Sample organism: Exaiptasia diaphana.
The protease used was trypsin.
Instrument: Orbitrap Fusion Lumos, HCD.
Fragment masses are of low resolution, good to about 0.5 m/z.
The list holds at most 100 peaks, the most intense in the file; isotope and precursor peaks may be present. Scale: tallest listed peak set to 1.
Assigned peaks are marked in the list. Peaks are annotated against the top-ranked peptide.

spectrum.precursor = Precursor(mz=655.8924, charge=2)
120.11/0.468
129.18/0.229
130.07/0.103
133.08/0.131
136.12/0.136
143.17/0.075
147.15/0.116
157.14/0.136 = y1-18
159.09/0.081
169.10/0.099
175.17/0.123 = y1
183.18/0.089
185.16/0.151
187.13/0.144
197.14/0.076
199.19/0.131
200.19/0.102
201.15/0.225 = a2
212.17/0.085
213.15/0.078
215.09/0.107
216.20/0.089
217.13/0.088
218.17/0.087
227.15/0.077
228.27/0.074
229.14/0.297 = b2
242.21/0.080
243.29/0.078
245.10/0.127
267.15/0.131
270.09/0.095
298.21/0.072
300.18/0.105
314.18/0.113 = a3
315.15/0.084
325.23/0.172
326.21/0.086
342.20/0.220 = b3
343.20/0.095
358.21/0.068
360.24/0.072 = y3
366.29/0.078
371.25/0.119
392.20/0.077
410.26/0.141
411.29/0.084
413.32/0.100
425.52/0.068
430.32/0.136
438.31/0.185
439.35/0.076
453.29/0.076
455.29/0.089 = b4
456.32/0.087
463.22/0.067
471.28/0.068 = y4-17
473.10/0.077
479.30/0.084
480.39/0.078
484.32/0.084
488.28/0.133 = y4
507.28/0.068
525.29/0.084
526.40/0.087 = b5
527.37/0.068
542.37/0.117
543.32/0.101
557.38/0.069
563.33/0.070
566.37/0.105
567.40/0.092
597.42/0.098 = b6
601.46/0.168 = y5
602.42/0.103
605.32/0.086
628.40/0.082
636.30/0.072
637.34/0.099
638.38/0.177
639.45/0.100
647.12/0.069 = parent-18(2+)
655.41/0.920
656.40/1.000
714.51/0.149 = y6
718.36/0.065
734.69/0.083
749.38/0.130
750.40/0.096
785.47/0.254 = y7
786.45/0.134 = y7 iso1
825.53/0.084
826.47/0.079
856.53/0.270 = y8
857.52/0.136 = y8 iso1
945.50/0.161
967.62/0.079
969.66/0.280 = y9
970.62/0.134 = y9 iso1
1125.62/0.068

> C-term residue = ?
Residue: arginine (R).

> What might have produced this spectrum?
DLILAAILQANR (99%)

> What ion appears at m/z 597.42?
m/z 597.42 is identified as b6, representing the first 6 residues (DLILAA), charge 1+.

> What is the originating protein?
Rho guanine nucleotide exchange factor 11 (A0A913Y1B6), residues 1578 to 1589 (other genes whose proteins hold it: 8).

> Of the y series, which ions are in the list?
y1, y3, y4, y5, y6, y7, y8 and y9.